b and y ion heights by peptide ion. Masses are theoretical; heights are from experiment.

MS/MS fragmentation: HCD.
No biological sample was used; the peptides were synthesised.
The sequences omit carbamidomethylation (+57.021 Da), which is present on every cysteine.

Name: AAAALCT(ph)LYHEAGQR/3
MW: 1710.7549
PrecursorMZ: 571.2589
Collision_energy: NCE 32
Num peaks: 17
143.08 100 b2
175.12 22 y1
214.12 69 b3
285.16 17 b4
349.17 19 y6++
360.20 16 y3
430.70 15 y7++
431.24 27 y4
487.25 13 y8++
560.28 37 y5
657.77 29 y10++
697.34 71 y6
714.31 41 y11++
749.83 36 y12++
785.35 24 y13++
860.40 65 y7
973.48 26 y8

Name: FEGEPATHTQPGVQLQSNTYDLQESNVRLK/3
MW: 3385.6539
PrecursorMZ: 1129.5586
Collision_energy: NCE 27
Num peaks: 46
277.12 39 b2
334.14 17 b3
416.30 17 y3
435.19 17 b8++
463.18 33 b4
543.82 28 y9++
601.33 6 y10++
629.41 11 y5
631.27 11 b6
676.32 11 b13++
682.86 11 y11++
716.44 28 y6
732.32 11 b7
733.39 11 y12++
740.35 22 b14++
790.41 11 y13++
796.89 11 b15++
833.92 22 y14++
845.48 28 y7
860.92 17 b16++
869.38 22 b8
897.95 17 y15++
954.49 22 y16++
970.43 11 b9
973.54 28 y8
1011.98 6 b19++
1018.52 28 y17++
1086.63 33 y9
1098.49 78 b10
1145.10 100 y20++
1151.02 11 b21++
1201.65 39 y10
1209.12 11 y21++
1259.65 28 y22++
1328.18 33 y23++
1351.63 28 b13
1364.72 22 y11
1378.70 11 y24++
1462.75 50 y26++
1465.76 17 y12
1479.69 17 b14
1555.78 11 y28++
1579.81 11 y13
1592.77 11 b15
1666.84 22 y14
1720.83 11 b16

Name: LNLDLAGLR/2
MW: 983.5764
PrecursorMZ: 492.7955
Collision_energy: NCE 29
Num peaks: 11
175.12 7 y1
228.13 91 b2
341.22 7 b3
345.22 22 y3
379.23 2 y7++
416.26 40 y4
456.25 3 b4
529.35 59 y5
644.37 85 y6
757.46 100 y7
871.50 37 y8

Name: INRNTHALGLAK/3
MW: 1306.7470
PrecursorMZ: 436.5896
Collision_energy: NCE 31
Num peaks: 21
147.11 32 y1
218.15 19 y2
228.13 2 b2
331.23 3 y3
368.70 47 b6++
384.24 2 b3
388.26 17 y4
404.21 58 b7++
460.76 20 b8++
489.27 100 b9++
498.28 7 b4
501.34 17 y5
545.81 19 b10++
572.38 29 y6
581.33 10 b11++
597.84 16 y11++
599.33 17 b5
709.44 4 y7
736.38 6 b6
807.42 7 b7
977.53 6 b9

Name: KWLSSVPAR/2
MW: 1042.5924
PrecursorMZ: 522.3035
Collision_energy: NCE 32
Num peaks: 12
175.12 8 y1
315.18 9 b2
343.21 12 y3
428.27 8 b3
442.28 5 y4
458.26 1 y8++
515.30 1 b4
529.31 15 y5
616.34 65 y6
701.40 2 b6
729.43 100 y7
915.50 58 y8

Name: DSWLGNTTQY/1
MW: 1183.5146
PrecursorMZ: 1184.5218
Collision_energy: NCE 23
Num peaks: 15
310.14 18 y2
389.15 21 b3
411.19 11 y3
502.23 53 b4
512.24 12 y4
559.25 11 b5
626.28 21 y5
673.29 34 b6
683.30 82 y6
774.34 100 b7
796.38 75 y7
875.39 41 b8
982.46 44 y8
1003.45 62 b9
1069.49 3 y9

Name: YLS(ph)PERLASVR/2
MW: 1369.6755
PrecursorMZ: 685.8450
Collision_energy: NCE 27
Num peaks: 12
175.12 13 y1
351.22 5 y6++
361.22 4 y3
432.26 4 y4
464.27 100 y8++
545.34 6 y5
547.77 21 y9++
604.31 4 y10++
670.25 2 b5
701.44 5 y6
826.35 5 b6
1010.47 2 b8

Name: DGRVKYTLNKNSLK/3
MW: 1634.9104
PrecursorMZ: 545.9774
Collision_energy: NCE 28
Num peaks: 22
147.11 100 y1
260.20 14 y2
329.16 7 b3
347.23 7 y3
352.21 7 y6++
360.20 29 b6++
408.75 21 y7++
410.72 14 b7++
459.27 21 y8++
461.27 14 y4
467.26 29 b8++
524.28 14 b9++
540.81 7 y9++
556.32 36 b5
588.33 14 b10++
589.37 21 y5
645.35 14 b11++
688.87 21 b12++
703.41 79 y6
745.41 93 b13++
816.49 29 y7
917.54 14 y8

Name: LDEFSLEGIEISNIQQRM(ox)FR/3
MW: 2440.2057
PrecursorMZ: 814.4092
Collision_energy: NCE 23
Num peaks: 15
229.12 38 b2
358.16 31 b3
505.23 15 b4
592.26 8 b5
654.85 8 y10++
719.37 23 y11++
775.91 8 y12++
804.42 85 y13++
834.39 15 b7
868.94 77 y14++
925.48 46 y15++
969.00 100 y16++
1042.53 54 y17++
1107.05 38 y18++
1164.57 23 y19++

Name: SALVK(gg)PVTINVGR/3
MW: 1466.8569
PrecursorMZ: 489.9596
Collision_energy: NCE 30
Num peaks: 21
159.08 32 b2
175.12 5 y1
232.14 10 y2
272.16 30 b3
279.67 3 y5++
331.21 13 y3
371.23 7 b4
428.26 9 y8++
445.25 66 y4
549.32 69 y9++
558.34 33 y5
598.86 7 y10++
613.37 8 b5
655.40 3 y11++
659.38 49 y6
710.42 1 b6
758.45 11 y7
809.49 2 b7
855.50 100 y8
910.54 4 b8
1097.64 2 y9